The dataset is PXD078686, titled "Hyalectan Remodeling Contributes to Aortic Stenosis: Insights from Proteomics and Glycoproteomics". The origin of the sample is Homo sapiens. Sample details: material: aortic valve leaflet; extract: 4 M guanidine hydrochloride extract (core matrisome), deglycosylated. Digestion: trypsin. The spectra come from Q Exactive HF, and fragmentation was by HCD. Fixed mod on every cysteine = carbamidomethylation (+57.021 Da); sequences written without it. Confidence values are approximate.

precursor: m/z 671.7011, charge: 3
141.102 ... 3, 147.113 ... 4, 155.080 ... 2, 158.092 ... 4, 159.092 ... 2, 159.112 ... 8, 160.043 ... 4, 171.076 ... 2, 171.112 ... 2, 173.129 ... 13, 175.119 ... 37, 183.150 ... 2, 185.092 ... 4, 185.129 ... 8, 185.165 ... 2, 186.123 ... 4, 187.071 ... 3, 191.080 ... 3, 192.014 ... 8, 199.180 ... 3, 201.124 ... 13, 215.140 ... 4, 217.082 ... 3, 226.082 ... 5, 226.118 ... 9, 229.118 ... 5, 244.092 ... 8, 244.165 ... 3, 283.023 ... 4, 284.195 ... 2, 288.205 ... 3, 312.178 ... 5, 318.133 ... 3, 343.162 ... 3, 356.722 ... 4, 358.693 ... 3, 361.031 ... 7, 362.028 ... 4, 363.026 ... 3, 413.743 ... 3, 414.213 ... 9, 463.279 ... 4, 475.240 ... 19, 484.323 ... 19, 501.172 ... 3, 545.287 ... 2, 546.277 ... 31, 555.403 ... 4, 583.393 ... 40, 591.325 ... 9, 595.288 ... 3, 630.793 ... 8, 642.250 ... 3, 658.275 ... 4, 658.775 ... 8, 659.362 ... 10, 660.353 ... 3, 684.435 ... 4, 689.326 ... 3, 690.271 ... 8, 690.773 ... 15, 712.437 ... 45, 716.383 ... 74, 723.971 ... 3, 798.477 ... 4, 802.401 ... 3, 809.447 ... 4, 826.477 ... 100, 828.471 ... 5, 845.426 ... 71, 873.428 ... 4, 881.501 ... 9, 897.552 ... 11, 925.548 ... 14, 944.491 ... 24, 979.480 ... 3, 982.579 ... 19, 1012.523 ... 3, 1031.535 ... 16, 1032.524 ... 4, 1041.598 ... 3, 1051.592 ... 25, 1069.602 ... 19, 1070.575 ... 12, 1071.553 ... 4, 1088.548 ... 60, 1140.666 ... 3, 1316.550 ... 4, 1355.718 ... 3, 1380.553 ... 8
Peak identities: y1 at 175.119 | y2 at 312.178 | y3 at 475.240 | y4 at 546.277 | y5 at 659.362 | y6 at 716.383 | y6^2 at 358.693 | y7 at 845.426 | y8 at 944.491 | y9 at 1031.535 | y10 at 1088.548 | b3^2 at 186.123 | b4 at 484.323 | b5 at 583.393 | b6 at 712.437 | b6^2 at 356.722 | b7 at 826.477 | b7^2 at 413.743 | b8 at 925.548 | b8^2 at 463.279 | b9 at 982.579 | b10 at 1069.602 | y1-NH3 at 158.092 | y7-H2O^2 at 414.213 | b7-NH3 at 809.447 | b10-H2O at 1051.592 | a6 at 684.435 | a8 at 897.552 | a10 at 1041.598 | internal GL at 171.112 | internal LA at 185.129 | internal EG at 187.071 | internal VE-CO at 201.124 | internal IT at 215.140 | internal EN-H2O at 226.082 | internal VE at 229.118 | internal EN at 244.092 | internal VEN at 343.162
Proposed peptide: RITIVENVGSVEGLAYHR 99%
Monoisotopic mass: 2012.0803 Da
Bond coverage: 15 of 17
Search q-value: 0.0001
Protein: Prolow-density lipoprotein receptor-related protein 1 (LRP1, Q07954)
Position in protein: 2275-2292
Precursor neutral mass: 2012.081 Da